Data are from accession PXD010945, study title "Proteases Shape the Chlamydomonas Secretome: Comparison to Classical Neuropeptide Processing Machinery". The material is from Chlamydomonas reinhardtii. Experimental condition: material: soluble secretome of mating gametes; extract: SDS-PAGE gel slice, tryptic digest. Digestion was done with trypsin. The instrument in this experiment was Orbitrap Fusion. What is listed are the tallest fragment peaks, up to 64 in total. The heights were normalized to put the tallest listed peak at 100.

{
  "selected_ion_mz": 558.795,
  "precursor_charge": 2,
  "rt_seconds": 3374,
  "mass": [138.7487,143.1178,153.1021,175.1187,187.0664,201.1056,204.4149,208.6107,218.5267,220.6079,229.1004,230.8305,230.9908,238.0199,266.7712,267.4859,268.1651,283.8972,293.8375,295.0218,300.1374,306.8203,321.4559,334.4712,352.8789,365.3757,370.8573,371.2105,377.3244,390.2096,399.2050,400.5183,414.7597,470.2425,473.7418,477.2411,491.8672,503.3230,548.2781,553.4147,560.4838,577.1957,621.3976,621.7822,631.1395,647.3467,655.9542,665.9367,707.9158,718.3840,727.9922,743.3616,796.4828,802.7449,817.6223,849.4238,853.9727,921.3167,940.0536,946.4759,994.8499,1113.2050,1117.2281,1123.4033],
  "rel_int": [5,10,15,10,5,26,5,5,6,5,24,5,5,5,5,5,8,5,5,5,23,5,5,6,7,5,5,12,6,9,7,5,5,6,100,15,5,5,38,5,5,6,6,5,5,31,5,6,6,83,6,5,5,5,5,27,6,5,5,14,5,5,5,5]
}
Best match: GLPMAVASGGTR
Estimated confidence: very strong
Next best: none
Modified residues: none
Protein match: Uncharacterized protein (CHLRE_05g236150v5, A8J8D4)
Protein positions: 138-149
Organism: Chlamydomonas reinhardtii
Measured neutral mass: 1115.575 Da
Stretches of unproven order: G1-L2, G9-T11
Fragment matches: 143.1178 [a2] | 153.1021 [b2-H2O] | 175.1187 [y1] | 201.1056 [internal PM-CO] | 229.1004 [internal PM] | 268.1651 [b3] | 300.1374 [internal PMA] | 371.2105 [a4] | 390.2096 [y4] | 399.2050 [b4] | 470.2425 [b5] | 473.7418 [y10++] | 477.2411 [y5] | 548.2781 [y6] | 647.3467 [y7] | 718.3840 [y8] | 849.4238 [y9] | 946.4759 [y10]